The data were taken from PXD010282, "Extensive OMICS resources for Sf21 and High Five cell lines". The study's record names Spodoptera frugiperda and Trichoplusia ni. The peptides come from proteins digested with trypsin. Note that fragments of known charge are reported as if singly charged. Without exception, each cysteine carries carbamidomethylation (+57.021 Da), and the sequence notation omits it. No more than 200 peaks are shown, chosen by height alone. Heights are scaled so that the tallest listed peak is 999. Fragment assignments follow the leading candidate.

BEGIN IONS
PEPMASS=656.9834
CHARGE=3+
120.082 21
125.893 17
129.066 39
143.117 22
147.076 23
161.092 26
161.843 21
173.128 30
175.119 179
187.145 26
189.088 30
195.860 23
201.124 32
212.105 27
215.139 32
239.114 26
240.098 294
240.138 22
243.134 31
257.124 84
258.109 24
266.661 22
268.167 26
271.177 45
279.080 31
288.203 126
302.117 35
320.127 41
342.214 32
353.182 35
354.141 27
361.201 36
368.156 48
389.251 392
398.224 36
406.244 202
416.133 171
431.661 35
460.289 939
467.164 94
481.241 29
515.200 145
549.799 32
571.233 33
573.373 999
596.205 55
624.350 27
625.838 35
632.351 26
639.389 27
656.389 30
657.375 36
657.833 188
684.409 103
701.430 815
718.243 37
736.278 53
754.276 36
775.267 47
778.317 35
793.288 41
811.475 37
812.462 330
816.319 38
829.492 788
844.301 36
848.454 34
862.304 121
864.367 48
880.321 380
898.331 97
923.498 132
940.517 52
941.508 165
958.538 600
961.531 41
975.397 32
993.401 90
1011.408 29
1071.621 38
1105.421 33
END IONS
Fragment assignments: 161.092 = a2, 173.128 = internal-SL-CO, 175.119 = y1, 187.145 = internal-TL-CO, 189.088 = b2, 201.124 = internal-SL, 215.139 = internal-TL, 240.098 = internal-EQ-H2O, 243.134 = internal-LE, 257.124 = internal-QQ, 258.109 = internal-EQ, 271.177 = y2-NH3, 288.203 = y2, 302.117 = b3-H2O, 320.127 = b3, 342.214 = y6-H2O++, 389.251 = y3, 406.244 = y7-H2O++, 460.289 = y4, 467.164 = b4, 573.373 = y5, 596.205 = b5, 684.409 = y6-NH3, 701.430 = y6, 754.276 = b7, 793.288 = b8-H2O, 811.475 = y7-H2O, 812.462 = y7-NH3, 829.492 = y7, 880.321 = b9-H2O, 898.331 = b9, 940.517 = y8-H2O, 941.508 = y8-NH3, 958.538 = y8, 993.401 = b10-H2O, 1011.408 = b10, 1071.621 = y9
Sequence: TSMM[Oxidation]EGTGSLEQQLATLR (high)
Modifications: oxidation on M4
Molecular formula: C79H137N23O31S2
Precursor mass error: -0.4 ppm
Matched intensity: 79%
Cleavages seen: 14 of 17
Source protein: Spectrin alpha chain isoform X1 (LOC113494614, A0A7E5VKL6)
Residues: 2206-2223
Taxon: Trichoplusia ni
Observed mass: 1967.928 Da